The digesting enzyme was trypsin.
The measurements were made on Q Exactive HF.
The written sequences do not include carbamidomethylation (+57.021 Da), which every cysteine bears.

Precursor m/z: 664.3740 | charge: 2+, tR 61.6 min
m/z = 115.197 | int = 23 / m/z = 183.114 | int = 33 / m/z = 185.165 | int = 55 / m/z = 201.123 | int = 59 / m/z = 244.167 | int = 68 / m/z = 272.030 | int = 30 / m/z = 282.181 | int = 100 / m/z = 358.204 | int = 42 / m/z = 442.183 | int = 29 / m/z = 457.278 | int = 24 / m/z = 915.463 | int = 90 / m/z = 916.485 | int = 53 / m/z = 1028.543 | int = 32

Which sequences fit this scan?
ISVIGNGMVVNPK
How sure: confident
Alternative assignments: none

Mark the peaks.
244.167 = y2 | 358.204 = y3 | 457.278 = y4 | 915.463 = y9 | 1028.543 = y10 | 201.123 = b2 | 183.114 = b2-H2O | 282.181 = b3-H2O